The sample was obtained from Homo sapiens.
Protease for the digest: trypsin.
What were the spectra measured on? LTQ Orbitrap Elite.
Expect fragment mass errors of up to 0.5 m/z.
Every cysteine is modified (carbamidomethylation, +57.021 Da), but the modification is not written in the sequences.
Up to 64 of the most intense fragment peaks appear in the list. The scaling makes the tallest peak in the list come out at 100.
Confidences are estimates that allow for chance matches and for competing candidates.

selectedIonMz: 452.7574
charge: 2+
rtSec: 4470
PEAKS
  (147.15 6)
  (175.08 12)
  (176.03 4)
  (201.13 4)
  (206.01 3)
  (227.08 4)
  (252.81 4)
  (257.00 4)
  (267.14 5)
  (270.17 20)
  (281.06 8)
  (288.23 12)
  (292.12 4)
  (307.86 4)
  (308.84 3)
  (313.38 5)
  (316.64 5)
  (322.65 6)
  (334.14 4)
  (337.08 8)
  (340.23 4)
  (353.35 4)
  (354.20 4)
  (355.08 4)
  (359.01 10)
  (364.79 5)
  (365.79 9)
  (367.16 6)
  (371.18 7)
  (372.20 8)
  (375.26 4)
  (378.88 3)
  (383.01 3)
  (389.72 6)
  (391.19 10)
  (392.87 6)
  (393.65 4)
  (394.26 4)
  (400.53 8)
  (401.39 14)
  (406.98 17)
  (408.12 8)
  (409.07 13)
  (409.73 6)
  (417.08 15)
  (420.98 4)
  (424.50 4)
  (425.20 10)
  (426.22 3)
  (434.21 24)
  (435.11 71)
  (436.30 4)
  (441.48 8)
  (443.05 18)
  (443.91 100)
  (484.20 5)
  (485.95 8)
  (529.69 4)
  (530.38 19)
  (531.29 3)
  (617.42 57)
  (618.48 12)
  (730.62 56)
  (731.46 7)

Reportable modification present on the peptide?
None to report.

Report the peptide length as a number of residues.
Its length is 8 residues.

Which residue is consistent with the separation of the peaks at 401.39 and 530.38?
A difference of 128.99 is observed; it matches glutamate (E), residue mass 129.04.

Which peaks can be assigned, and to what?
y3 (401.39); y4 (530.38); y5 (617.42); y6 (730.62); y6^2 (365.79); b4 (375.26); b3-H2O (270.17); a2 (147.15); b2 or y1 (175.08); b3 or y2 (288.23); prec-H2O^2 (443.91); y4+i (531.29); y5+i (618.48); y6+i (731.46)

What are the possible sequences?
SSLSELLR
Posterior probability: 99%

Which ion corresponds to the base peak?
Ion prec-H2O^2 is the peak at m/z 443.91: the whole peptide after loss of water.